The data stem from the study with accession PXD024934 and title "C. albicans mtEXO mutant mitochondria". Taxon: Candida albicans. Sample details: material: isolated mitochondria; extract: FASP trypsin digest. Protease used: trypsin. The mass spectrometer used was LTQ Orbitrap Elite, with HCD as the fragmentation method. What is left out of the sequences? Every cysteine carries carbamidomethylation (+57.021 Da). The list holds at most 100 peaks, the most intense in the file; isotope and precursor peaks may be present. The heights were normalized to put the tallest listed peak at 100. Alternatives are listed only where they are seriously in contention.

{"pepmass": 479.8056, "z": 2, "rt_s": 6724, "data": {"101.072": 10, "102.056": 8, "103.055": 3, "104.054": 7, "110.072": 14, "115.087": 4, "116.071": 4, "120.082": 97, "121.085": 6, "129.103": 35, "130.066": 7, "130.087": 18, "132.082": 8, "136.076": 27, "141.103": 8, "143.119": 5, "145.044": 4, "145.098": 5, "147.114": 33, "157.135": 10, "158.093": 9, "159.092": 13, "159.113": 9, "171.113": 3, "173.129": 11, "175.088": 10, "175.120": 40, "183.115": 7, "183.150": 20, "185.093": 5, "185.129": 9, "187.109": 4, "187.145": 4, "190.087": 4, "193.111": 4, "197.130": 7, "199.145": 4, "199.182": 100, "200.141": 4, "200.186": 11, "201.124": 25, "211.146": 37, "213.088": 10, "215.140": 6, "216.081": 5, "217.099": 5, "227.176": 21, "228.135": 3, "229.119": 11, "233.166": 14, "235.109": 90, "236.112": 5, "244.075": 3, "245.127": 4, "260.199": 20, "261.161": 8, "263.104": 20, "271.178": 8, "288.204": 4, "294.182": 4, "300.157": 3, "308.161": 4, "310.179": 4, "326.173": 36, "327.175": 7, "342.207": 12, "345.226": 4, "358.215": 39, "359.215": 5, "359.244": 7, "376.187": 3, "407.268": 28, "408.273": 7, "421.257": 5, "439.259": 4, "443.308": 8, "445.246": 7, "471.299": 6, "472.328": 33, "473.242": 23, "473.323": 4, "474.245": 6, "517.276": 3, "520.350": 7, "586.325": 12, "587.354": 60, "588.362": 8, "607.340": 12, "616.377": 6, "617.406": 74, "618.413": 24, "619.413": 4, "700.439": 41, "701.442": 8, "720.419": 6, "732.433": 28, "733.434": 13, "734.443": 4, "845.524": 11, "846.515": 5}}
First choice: LLDPLFIK
ID confidence: 99%
Monoisotopic mass: 957.5899 Da
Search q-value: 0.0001
Observed mass: 957.597 Da
Order taken from the database: none
Fragment matches:
y(1)	147.114
y(2)	260.199
y(3)	407.268
y(4)	520.350
y(5)	617.406
y(6)	732.433
y(7)	845.524
b(2)	227.176
b(3)	342.207
b(4)	439.259
y(1)-H2O	129.103
y(1)-NH3	130.087
a(2)	199.182
precursor-NH3++	471.299
internal LDP	326.173
internal PLF	358.215
internal DPLF	473.242
F immonium	120.082
F immonium isotope	121.085
a(2) isotope	200.186
internal LDP isotope	327.175
internal PLF isotope	359.215
y(3) isotope	408.273
internal DPLF isotope	474.245
y(5) isotope	618.413
y(5) 2nd isotope	619.413
y(6) isotope	733.434
y(6) 2nd isotope	734.443